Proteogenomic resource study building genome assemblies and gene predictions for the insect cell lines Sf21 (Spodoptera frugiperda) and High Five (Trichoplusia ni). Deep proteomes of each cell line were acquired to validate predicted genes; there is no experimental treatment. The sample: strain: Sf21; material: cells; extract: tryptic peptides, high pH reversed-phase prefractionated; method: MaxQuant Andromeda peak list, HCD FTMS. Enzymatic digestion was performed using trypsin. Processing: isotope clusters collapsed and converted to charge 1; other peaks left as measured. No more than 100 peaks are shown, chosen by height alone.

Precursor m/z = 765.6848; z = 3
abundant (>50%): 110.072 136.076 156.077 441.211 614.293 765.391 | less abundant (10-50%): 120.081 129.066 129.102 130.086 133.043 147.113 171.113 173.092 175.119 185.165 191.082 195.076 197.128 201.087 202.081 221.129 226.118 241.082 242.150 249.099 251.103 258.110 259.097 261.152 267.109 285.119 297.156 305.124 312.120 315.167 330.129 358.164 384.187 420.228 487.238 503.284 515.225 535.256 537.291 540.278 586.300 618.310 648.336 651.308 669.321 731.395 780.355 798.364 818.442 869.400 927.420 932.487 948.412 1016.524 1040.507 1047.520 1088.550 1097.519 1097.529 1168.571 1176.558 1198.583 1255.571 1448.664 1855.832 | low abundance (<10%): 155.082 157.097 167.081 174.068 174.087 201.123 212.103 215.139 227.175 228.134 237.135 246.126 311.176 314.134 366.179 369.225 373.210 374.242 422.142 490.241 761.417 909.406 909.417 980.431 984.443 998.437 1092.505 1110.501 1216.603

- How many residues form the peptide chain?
  The peptide has 21 residues.

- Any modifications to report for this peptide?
  No.

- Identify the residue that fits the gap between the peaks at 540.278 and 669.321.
  The separation is 129.043, consistent with glutamate (E) at residue mass 129.043.

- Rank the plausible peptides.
  TFEHVPSEIGAEEAEEVGVEH [confident]

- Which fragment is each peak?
  110.072 H immonium; 120.081 F immonium; 129.066 int(GA); 129.102 int(VG-CO); 156.077 y1; 157.097 int(VG); 171.113 int(IG); 173.092 int(AE-CO); 197.128 int(VP); 201.087 int(AE); 212.103 y4-H2O++; 221.129 a2; 237.135 int(HV); 242.150 int(IGA); 258.110 int(GAE); 267.109 y2-H2O; 285.119 y2; 312.120 int(AEE-H2O); 314.134 int(PSE); 330.129 int(AEE); 358.164 int(EEV); 366.179 y3-H2O; 384.187 y3; 441.211 y4; 515.225 b4; 540.278 y5; 586.300 a5; 614.293 b5; 651.308 y6-H2O; 669.321 y6; 869.400 y8; 909.406 b8-H2O; 927.420 b8; 980.431 y9-H2O; 998.437 y9; 1040.507 b9; 1097.529 b10; 1168.571 b11

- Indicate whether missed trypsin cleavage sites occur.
  Missed cleavages: none.

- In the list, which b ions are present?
  b4, b5, b8, b9, b10 and b11.

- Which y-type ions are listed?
  y1, y2, y3, y4, y5, y6, y8 and y9.